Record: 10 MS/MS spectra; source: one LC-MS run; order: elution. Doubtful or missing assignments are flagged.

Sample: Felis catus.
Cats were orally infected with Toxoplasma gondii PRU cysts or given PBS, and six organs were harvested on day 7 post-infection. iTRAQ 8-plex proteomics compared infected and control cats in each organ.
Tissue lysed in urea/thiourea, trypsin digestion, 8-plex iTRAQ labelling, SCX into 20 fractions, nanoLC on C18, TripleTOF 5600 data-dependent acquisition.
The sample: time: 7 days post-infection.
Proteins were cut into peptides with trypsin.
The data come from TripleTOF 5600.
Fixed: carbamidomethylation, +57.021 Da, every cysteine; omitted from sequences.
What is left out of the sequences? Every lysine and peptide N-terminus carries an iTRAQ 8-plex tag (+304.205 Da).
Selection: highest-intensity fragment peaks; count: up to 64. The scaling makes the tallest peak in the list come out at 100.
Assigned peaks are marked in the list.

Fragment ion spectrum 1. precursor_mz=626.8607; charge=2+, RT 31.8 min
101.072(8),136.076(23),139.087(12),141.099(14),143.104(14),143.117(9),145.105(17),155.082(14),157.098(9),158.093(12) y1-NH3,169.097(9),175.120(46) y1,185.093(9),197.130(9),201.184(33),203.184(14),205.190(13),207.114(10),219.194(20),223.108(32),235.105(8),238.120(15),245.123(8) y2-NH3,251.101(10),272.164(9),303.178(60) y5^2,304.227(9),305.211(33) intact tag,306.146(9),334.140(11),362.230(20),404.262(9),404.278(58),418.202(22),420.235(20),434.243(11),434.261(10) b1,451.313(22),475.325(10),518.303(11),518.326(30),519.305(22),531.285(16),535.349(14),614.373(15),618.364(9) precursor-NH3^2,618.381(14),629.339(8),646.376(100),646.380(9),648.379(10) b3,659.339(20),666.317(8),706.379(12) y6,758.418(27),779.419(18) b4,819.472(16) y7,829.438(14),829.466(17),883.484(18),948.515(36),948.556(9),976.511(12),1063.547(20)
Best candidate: EITMLVSR (70%)
Measured neutral mass: 1251.707 Da

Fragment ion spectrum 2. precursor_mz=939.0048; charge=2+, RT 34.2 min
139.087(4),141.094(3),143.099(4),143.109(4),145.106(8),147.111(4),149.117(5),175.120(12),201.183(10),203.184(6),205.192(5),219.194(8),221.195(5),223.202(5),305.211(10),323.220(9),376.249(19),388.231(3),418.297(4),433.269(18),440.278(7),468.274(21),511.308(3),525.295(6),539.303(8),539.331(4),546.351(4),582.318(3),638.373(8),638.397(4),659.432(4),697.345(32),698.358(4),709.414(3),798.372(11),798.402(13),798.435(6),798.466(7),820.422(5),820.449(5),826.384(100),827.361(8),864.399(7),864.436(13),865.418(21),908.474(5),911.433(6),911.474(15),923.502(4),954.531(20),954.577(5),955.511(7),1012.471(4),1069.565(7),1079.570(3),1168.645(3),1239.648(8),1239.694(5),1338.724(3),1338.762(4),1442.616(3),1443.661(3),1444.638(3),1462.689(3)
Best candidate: no reliable match
Measured neutral mass: 1875.995 Da

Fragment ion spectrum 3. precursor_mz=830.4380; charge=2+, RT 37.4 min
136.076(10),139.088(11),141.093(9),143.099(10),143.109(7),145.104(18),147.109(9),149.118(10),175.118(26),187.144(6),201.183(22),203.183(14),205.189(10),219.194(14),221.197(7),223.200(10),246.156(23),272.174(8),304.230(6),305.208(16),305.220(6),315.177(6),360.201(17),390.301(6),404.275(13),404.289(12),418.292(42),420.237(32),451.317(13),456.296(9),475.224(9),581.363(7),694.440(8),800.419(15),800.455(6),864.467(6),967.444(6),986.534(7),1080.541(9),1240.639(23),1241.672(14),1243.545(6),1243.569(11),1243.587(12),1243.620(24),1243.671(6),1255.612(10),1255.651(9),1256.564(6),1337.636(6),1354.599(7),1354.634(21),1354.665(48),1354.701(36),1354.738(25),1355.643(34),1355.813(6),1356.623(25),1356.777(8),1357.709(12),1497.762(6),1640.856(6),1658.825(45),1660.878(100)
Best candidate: unknown
Measured neutral mass: 1658.861 Da

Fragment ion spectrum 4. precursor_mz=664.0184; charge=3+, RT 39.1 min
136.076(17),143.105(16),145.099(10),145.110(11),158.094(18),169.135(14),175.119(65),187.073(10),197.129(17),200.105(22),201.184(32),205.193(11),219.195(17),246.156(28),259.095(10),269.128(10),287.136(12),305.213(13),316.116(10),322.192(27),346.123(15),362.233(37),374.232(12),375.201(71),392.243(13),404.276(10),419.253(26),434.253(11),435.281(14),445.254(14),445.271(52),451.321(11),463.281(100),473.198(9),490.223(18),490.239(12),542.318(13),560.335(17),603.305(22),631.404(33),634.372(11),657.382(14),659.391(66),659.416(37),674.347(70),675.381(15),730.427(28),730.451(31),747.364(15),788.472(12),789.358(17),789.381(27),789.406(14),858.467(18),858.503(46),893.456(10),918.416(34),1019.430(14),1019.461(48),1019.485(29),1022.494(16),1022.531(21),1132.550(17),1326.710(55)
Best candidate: not identified
Measured neutral mass: 1989.033 Da

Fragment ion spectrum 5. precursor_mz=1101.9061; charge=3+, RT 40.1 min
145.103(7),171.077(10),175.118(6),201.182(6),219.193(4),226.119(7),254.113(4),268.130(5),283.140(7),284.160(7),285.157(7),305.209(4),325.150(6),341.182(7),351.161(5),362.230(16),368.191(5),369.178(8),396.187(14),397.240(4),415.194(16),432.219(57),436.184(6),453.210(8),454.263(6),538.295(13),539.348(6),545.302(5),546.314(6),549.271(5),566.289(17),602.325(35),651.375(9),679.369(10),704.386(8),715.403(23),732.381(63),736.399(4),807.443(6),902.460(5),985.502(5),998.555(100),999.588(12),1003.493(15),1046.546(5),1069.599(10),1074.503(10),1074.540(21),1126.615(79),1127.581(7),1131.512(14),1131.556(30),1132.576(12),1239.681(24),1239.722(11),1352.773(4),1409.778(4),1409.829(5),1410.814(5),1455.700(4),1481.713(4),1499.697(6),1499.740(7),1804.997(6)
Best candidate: unknown
Measured neutral mass: 3302.696 Da

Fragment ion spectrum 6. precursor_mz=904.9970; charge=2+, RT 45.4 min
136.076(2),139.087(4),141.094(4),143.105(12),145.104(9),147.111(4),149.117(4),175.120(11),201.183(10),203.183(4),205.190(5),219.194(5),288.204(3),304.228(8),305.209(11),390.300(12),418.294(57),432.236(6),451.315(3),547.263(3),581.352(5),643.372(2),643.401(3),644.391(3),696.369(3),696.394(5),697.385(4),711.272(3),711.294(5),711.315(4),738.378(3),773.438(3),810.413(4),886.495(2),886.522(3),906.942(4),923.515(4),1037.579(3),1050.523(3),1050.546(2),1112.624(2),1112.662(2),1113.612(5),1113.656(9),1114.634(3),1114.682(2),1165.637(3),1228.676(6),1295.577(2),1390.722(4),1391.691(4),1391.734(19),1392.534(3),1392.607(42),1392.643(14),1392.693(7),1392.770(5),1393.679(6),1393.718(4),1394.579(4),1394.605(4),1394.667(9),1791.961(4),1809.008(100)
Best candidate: unidentified
Measured neutral mass: 1807.979 Da

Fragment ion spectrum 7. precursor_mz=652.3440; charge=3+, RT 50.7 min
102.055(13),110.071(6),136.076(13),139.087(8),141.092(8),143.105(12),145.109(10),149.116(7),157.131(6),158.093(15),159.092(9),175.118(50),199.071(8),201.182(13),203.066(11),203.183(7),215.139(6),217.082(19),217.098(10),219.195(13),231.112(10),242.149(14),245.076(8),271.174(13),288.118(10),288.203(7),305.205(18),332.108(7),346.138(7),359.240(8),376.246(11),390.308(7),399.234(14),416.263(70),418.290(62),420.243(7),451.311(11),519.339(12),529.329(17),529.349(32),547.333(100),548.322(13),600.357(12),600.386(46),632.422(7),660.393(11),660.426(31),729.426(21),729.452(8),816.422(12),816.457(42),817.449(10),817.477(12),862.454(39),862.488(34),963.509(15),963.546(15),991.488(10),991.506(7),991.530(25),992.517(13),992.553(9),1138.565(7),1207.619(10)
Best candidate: unassigned
Measured neutral mass: 1954.010 Da

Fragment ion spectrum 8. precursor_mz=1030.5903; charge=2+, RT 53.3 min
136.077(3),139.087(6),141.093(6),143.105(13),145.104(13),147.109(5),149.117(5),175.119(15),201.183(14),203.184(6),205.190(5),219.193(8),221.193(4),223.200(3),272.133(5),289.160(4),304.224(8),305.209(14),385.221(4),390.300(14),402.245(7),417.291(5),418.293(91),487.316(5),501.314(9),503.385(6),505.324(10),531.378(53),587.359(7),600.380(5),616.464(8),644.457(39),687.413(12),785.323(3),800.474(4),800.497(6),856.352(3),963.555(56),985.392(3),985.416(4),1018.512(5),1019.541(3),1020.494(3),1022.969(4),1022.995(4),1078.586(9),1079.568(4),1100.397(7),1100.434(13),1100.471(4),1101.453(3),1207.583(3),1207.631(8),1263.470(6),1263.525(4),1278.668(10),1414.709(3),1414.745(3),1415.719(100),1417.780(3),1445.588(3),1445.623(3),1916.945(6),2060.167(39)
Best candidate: unassigned
Measured neutral mass: 2059.166 Da

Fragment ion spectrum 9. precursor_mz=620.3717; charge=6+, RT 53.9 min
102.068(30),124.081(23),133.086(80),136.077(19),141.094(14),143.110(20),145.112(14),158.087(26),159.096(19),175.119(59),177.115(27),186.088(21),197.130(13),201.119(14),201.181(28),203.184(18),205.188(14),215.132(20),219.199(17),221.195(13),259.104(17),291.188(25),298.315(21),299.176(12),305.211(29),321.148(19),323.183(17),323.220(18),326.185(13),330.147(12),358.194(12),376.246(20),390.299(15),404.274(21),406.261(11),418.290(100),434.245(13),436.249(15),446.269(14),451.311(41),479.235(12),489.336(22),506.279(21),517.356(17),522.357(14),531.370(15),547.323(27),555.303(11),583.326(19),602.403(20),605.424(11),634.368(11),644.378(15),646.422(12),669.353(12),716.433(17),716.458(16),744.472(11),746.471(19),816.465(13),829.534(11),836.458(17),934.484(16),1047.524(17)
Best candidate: no reliable match
Measured neutral mass: 3716.187 Da

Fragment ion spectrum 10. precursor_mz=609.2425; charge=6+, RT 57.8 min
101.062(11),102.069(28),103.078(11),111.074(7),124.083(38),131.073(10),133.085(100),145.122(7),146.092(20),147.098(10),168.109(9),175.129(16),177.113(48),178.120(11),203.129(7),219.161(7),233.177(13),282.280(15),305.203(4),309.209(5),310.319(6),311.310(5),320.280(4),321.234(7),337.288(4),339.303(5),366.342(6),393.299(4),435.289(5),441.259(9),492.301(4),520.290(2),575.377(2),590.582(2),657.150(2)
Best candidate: no confident match
Measured neutral mass: 3649.411 Da